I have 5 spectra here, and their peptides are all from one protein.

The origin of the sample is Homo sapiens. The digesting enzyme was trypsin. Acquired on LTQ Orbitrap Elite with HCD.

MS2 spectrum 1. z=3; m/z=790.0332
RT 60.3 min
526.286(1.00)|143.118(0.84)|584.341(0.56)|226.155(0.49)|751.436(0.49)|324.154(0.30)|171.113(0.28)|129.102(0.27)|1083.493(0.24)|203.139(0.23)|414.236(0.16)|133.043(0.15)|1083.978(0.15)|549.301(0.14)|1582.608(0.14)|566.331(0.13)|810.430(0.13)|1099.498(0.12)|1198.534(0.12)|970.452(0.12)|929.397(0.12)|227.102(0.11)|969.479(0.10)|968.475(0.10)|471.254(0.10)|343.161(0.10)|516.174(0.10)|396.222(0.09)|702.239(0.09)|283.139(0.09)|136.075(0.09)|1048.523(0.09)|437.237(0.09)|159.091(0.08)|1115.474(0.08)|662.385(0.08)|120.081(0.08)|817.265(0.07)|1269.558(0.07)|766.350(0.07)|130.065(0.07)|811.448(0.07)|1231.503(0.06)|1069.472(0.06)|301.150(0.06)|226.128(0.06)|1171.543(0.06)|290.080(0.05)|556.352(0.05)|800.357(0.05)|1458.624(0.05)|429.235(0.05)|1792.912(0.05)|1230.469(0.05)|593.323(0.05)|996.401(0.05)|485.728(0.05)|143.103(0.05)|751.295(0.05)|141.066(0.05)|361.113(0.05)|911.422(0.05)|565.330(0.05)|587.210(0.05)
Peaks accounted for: 203.139 y2 +IA, 429.235 y4 +PE, 526.286 y5 +P, 751.436 y7 +PK, 968.475 y9 +GC[Carbamidomethyl], 1083.493 y10 +D, 1198.534 y11 +D, 1269.558 y12 +A, 766.350 y21+++, 171.113 b2 +AV, 343.161 b4 +GD, 471.254 b5 +K, 584.341 b6 +L, 810.430 b8 +PE, 970.452 b9 +C[Carbamidomethyl], 485.728 b9++, 1099.498 b10 +E, 566.331 b6-H2O, 143.118 a2, 226.155 int PK, 227.102 int PE, 290.080 int EC[Carbamidomethyl], 301.150 int GDK, 324.154 int PPE, 361.113 int C[Carbamidomethyl]EA, 414.236 int GDKL, 437.237 int PPEI, 516.174 int PEC[Carbamidomethyl]E, 549.301 int PKPPE, 587.210 int PEC[Carbamidomethyl]EA, 662.385 int PKPPEI, 702.239 int PEC[Carbamidomethyl]EAD, 133.043 C(cam) immonium, 969.479 y9 isotope
Peptide call: AVGDKLPEC[Carbamidomethyl]EADDGC[Carbamidomethyl]PKPPEIA
Probability: 0.99

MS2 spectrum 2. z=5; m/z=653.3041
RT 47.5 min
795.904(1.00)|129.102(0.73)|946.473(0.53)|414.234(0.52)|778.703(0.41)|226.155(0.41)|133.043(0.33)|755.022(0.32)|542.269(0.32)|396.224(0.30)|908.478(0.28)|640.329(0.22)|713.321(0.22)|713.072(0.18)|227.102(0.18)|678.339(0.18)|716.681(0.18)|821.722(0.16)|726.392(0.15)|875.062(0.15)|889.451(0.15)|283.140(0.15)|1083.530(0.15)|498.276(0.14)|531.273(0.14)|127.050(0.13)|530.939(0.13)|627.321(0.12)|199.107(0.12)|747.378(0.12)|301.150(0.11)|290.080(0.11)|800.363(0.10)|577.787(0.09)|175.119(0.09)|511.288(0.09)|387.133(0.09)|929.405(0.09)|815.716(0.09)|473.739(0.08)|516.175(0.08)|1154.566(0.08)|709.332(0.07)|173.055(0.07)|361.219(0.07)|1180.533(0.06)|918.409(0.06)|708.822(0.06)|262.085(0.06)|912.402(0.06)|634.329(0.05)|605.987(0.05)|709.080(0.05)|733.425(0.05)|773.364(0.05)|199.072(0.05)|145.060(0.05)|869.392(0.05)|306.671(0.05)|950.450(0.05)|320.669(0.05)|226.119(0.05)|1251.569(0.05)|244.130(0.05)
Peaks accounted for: 175.119 y1 +R, 361.219 y3 +SV, 498.276 y4 +H, 627.321 y5 +E, 726.392 y6 +V, 889.451 y7 +Y, 946.473 y8 +G, 473.739 y8++, 1083.530 y9 +H, 542.269 y9++, 1154.566 y10 +A, 577.787 y10++, 634.329 y11++ +I, 747.378 y13++ +PE, 795.904 y14++ +P, 530.939 y14+++, 908.478 y16++ +PK, 605.987 y16+++, 678.339 y18+++ +GC[Carbamidomethyl], 716.681 y19+++ +D, 755.022 y20+++ +D, 778.703 y21+++ +A, 821.722 y22+++ +E, 875.062 y23+++ +C[Carbamidomethyl], 173.055 b2 +GD, 301.150 b3 +K, 414.234 b4 +L, 511.288 b5 +P, 640.329 b6 +E, 320.669 b6++, 800.363 b7 +C[Carbamidomethyl], 929.405 b8 +E, 283.140 b3-H2O, 396.224 b4-H2O, 199.107 b4-NH3++, 145.060 a2, 226.155 int PK, 227.102 int PE, 244.130 int DK, 262.085 int EC[Carbamidomethyl]-CO, 290.080 int EC[Carbamidomethyl], 387.133 int PEC[Carbamidomethyl], 516.175 int PEC[Carbamidomethyl]E, 133.043 C(cam) immonium, 531.273 y14+++ isotope
Peptide call: GDKLPEC[Carbamidomethyl]EADDGC[Carbamidomethyl]PKPPEIAHGYVEHSVR
Probability: 0.99

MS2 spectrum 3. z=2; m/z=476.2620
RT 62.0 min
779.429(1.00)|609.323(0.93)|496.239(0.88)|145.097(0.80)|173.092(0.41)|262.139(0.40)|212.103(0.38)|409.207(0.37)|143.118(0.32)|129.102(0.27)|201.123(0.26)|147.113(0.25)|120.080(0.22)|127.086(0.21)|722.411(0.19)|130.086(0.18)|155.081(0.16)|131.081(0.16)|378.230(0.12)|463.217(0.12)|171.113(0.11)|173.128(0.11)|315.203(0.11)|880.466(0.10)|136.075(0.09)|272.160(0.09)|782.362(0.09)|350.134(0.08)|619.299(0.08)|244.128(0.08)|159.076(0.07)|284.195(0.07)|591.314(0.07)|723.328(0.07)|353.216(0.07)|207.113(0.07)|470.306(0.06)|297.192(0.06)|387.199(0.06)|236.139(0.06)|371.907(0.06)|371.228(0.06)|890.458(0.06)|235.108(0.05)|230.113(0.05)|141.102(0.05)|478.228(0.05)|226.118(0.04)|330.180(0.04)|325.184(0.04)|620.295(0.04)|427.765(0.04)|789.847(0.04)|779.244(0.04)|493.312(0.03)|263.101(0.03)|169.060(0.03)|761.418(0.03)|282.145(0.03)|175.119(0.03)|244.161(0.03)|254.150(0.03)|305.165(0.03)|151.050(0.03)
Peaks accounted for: 147.113 y1 +K, 262.139 y2 +D, 409.207 y3 +F, 496.239 y4 +S, 609.323 y5 +L, 305.165 y5++, 722.411 y6 +I, 779.429 y7 +G, 173.092 b2 +AT, 230.113 b3 +G, 129.102 y1-H2O, 130.086 y1-NH3, 244.128 y2-H2O, 478.228 y4-H2O, 591.314 y5-H2O, 761.418 y7-H2O, 155.081 b2-H2O, 212.103 b3-H2O, 325.184 b4-H2O, 145.097 a2, 131.081 int TG-CO, 143.118 int GI-CO, 159.076 int TG, 171.113 int GI, 173.128 int LS-CO, 201.123 int LS, 207.113 int SF-CO, 235.108 int SF, 254.150 int TGI-H2O, 263.101 int FD, 272.160 int TGI, 284.195 int GIL, 350.134 int SFD, 371.228 int GILS, 463.217 int LSFD, 120.080 F immonium
Peptide call: ATGILSFDK
Probability: 0.99

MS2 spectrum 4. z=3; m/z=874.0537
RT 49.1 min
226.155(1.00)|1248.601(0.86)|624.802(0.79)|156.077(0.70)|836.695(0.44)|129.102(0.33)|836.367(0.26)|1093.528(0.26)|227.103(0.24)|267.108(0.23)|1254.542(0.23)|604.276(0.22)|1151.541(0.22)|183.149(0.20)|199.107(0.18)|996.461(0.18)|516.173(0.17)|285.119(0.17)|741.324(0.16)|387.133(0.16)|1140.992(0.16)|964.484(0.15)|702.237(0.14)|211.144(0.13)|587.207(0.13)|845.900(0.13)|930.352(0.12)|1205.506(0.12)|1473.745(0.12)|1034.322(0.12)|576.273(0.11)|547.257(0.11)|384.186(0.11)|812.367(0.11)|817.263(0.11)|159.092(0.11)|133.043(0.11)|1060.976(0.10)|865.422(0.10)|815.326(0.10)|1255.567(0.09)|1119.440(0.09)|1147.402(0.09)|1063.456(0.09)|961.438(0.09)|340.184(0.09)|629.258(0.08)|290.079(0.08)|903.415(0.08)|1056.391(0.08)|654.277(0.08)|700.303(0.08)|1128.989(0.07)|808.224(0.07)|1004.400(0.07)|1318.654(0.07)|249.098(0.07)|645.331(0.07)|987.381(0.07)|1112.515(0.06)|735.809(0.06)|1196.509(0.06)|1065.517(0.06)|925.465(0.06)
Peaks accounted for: 156.077 y1 +H, 285.119 y2 +E, 384.186 y3 +V, 547.257 y4 +Y, 604.276 y5 +G, 741.324 y6 +H, 812.367 y7 +A, 925.465 y8 +I, 1151.541 y10 +PE, 576.273 y10++, 1248.601 y11 +P, 624.802 y11++, 1473.745 y13 +PK, 845.900 y15++ +GC[Carbamidomethyl], 903.415 y16++ +D, 996.461 y18++ +AD, 1060.976 y19++ +E, 1140.992 y20++ +C[Carbamidomethyl], 1205.506 y21++ +E, 211.144 b2 +LP, 340.184 b3 +E, 629.258 b5 +C[Carbamidomethyl]E, 700.303 b6 +A, 815.326 b7 +D, 930.352 b8 +D, 987.381 b9 +G, 1147.402 b10 +C[Carbamidomethyl], 267.108 y2-H2O, 1196.509 y21-H2O++, 183.149 a2, 199.107 int PE-CO, 226.155 int PK, 227.103 int PE, 290.079 int EC[Carbamidomethyl], 387.133 int PEC[Carbamidomethyl], 516.173 int PEC[Carbamidomethyl]E, 645.331 int PPEIAH, 702.237 int PEC[Carbamidomethyl]EAD, 133.043 C(cam) immonium
Peptide call: LPEC[Carbamidomethyl]EADDGC[Carbamidomethyl]PKPPEIAHGYVEH
Probability: 0.99

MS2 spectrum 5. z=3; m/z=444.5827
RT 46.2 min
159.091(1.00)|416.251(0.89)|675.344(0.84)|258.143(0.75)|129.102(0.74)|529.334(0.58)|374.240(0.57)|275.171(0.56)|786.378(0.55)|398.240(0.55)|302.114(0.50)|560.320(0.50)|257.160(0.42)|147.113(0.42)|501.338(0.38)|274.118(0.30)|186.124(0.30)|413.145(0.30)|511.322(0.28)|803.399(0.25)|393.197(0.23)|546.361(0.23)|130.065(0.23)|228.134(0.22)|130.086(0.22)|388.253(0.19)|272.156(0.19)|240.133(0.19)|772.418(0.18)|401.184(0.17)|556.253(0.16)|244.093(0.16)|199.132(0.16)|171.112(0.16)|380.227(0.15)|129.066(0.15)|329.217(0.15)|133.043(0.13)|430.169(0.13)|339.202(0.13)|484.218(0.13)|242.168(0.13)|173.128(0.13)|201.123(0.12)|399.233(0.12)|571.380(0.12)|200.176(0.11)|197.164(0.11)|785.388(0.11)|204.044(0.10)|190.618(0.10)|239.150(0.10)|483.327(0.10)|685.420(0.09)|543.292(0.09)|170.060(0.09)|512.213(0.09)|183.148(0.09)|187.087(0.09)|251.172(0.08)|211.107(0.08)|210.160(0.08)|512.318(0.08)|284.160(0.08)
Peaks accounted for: 147.113 y1 +K, 275.171 y2 +Q, 374.240 y3 +V, 560.320 y4 +W, 675.344 y5 +D, 803.399 y6 +Q, 329.217 b3 +KVT, 416.251 b4 +S, 529.334 b5 +I, 772.418 b7 +QD, 129.102 y1-H2O, 130.086 y1-NH3, 257.160 y2-H2O, 258.143 y2-NH3, 543.292 y4-NH3, 785.388 y6-H2O, 786.378 y6-NH3, 393.197 y6-H2O++, 210.160 b2-H2O, 398.240 b4-H2O, 511.322 b5-H2O, 200.176 a2, 388.253 a4, 501.338 a5, 173.128 int VT-CO, 201.123 int VT, 228.134 int VQ, 244.093 int QD, 274.118 int DW-CO, 302.114 int DW, 401.184 int DWV, 430.169 int QDW, 159.091 W immonium
Peptide call: KVTSIQDWVQK
Probability: 0.99

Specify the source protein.
Haptoglobin (HP, P00738).

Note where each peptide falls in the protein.
AVGDKLPECEADDGCPKPPEIA (78-99), GDKLPECEADDGCPKPPEIAHGYVEHSVR (80-108), LPECEADDGCPKPPEIAHGYVEH (83-105), ATGILSFDK (371-379), KVTSIQDWVQK (391-401).

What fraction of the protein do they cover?
The peptides include 51 of the 406 residues of the protein (13%).